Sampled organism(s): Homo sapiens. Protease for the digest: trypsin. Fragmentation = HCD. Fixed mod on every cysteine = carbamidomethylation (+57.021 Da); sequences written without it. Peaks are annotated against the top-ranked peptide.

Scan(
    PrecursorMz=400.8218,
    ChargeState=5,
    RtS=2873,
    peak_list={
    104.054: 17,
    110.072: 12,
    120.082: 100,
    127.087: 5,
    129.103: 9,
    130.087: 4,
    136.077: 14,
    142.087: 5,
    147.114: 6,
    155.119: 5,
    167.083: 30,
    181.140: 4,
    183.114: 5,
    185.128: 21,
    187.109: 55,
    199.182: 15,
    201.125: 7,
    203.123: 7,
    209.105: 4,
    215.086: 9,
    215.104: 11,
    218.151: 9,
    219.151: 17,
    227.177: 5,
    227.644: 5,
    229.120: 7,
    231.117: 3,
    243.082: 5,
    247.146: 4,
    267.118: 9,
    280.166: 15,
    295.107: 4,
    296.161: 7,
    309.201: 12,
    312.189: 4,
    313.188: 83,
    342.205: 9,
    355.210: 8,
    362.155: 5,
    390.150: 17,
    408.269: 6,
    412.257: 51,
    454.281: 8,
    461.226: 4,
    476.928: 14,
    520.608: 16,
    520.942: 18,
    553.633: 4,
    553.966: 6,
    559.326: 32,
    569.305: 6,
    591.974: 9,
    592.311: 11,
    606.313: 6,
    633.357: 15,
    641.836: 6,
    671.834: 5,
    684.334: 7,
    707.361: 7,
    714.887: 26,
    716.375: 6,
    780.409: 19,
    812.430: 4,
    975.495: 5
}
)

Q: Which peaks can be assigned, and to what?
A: 147.114 is y1 +K, 218.151 is y2 +A, 355.210 is y3 +H, 454.281 is y4 +V, 227.644 is y4++, 569.305 is y5 +D, 684.334 is y6 +D, 812.430 is y7 +K, 633.357 is y11++, 714.887 is y12++ +Y, 476.928 is y12+++, 780.409 is y13++ +M, 520.608 is y13+++, 553.633 is y14+++ +V, 591.974 is y15+++ +D, 227.177 is b2 +IL, 342.205 is b3 +D, 129.103 is y1-H2O, 130.087 is y1-NH3, 201.125 is y2-NH3, 199.182 is a2, 104.054 is immonium M, 110.072 is immonium H, 136.077 is immonium Y, 520.942 is y13+++ M+1, 553.966 is y14+++ M+1, 592.311 is y15+++ M+1

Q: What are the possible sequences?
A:
  ILDVMYSRLPKDDVHAK (high, 99%)

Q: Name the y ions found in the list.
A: y1, y2, y3, y4, y5, y6, y7, y11, y12, y13, y14 and y15.